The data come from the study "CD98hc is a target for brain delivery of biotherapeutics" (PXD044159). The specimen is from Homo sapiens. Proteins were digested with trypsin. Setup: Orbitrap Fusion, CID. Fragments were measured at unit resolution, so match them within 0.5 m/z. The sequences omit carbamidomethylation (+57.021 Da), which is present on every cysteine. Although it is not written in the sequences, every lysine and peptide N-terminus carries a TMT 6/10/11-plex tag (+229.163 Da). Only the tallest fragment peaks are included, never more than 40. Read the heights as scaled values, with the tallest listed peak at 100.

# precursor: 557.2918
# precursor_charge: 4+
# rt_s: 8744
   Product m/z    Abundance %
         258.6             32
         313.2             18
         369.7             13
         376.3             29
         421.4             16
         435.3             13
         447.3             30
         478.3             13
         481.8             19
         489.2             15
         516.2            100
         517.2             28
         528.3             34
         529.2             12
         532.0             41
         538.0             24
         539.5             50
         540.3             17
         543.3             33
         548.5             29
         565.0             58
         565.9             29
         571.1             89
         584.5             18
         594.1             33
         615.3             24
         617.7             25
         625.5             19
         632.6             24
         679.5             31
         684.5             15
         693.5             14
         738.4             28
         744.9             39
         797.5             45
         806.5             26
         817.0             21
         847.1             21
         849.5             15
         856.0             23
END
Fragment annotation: 516.2 [y_4], 571.1 [y_10 2+], 797.5 [b_13-H2O 2+], 744.9 [y_13 2+], 528.3 [b_3], 258.6 [y_4 2+], 679.5 [y_12 2+], 738.4 [b_5], 517.2 [y_4 iso1], 806.5 [b_13 2+], 615.3 [y_5], 856.0 [b_14 2+], 847.1 [b_14-H2O 2+], 625.5 [b_4], 421.4 [y_7 2+], 684.5 [b_11-H2O 2+], 693.5 [b_11 2+], 478.3 [y_8 2+], 529.2 [b_3 iso1]
Suggested sequence: ANIPIMDTGENPEVPFPR
Conf.: secure, 99%
Other possibilities: none close
Modifications: only the fixed ones; Elemental formula: C96[13C]4H157N24[15N]O30S; Calculated monoisotopic mass: 2225.1353 Da; Precursor error: +1.2 ppm; Intensity explained: 52%; Bonds covered: 9 of 17; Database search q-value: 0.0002; Protein: V-type proton ATPase 116 kDa subunit a 1 (ATP6V0A1, Q93050); Organism: Homo sapiens; Precursor neutral mass: 2225.138 Da